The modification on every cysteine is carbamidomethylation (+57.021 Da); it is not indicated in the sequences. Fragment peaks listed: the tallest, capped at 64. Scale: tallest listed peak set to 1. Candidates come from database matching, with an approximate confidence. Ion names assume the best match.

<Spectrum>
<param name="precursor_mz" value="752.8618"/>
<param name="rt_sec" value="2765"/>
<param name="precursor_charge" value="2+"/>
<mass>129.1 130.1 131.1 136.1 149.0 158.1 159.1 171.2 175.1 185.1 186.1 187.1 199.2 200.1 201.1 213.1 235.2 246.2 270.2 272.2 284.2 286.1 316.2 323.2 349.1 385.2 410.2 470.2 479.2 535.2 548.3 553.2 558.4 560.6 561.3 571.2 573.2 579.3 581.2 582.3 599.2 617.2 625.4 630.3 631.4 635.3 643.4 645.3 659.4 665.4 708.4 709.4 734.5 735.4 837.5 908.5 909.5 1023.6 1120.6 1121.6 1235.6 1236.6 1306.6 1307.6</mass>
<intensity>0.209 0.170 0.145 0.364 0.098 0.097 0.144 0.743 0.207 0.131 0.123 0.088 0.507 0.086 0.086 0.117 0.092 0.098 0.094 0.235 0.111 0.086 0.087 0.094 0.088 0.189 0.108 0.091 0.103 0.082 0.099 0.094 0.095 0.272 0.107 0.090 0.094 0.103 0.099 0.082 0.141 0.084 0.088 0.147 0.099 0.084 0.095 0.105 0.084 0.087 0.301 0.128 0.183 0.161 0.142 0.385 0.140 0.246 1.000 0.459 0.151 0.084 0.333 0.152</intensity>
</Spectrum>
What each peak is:
mz,ion
136.1,imm Y
158.1,y1-NH3
171.2,a2
175.1,y1
199.2,b2
270.2,b3
272.2,y2
385.2,y3 or b4
548.3,y4
579.3,b6-H2O
708.4,y5
709.4,y5 iso1
837.5,y6
908.5,y7
909.5,y7 iso1
1023.6,y8
1120.6,y9
1121.6,y9 iso1
1235.6,y10
1236.6,y10 iso1
1306.6,y11
1307.6,y11 iso1
Possible identities:
1. VVADPDAECYLPR (firm)
Chemical formula: C65H101N17O22S | Calculated monoisotopic mass: 1503.7028 Da | Explained intensity: 57% | Backbone bonds with an ion: 10 of 12 | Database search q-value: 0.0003 | Taxon: Trypanosoma brucei | Measured neutral mass: 1503.709 Da

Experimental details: The sample originates from Trypanosoma brucei. The study asks how the organizer protein RESC14 shapes protein interactions within the RNA editing substrate binding complex in Trypanosoma brucei mitochondria. RESC6 and RESC8 were TurboID-tagged in a RESC14 RNAi background, biotinylated mitochondrial proteins were pulled down with streptavidin, and the parental 29-13 cells served as the negative control. Sample conditions: strain: procyclic form 29-13; material: mitochondrial extract; extract: streptavidin pulldown of biotinylated proteins; genotype: RESC8-TurboID, RESC14 RNAi. Enzymatic digestion was performed using trypsin. For these measurements the instrument was Orbitrap Fusion Lumos and fragmentation was done by HCD. Fragments were measured at unit resolution, so match them within 0.5 m/z.